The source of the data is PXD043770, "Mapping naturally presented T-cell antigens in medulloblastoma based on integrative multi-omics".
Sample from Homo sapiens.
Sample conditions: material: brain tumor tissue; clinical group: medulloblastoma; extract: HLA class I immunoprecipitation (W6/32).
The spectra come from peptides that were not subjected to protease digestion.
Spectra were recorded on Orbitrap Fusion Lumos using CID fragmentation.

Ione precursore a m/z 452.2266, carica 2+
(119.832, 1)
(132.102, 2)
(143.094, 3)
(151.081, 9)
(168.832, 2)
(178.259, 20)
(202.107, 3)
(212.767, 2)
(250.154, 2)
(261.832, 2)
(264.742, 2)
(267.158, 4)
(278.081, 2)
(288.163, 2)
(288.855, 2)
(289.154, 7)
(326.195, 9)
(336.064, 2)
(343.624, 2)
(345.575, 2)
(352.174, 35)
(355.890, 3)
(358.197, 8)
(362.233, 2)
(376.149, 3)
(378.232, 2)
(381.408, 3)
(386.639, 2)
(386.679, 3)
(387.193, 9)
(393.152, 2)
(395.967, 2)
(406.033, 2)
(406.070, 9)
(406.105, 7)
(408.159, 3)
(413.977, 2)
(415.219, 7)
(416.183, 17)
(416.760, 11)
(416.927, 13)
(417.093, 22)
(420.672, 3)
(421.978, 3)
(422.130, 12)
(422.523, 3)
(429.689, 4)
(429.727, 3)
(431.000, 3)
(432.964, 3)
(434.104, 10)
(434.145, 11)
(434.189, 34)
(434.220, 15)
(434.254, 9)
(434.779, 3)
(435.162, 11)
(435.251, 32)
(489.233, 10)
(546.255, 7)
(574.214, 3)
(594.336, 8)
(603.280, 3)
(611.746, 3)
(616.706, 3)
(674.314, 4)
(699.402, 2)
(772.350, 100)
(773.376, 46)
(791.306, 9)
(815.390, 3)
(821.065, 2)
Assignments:
132.102: y1+
358.197: y3+
415.219: y4+
376.149: b3+
489.233: b4+
546.255: b5+
772.350: b7+
Peptide call: YPDLGPEL (very likely, 90%)
Modifications: none
Calculated mass: 902.4385 Da
Matched intensity: 22%
Bond coverage: 4 of 7
Taxon: Homo sapiens
Observed mass: 902.439 Da
Stretches of unproven order: Y1-D3, P6-E7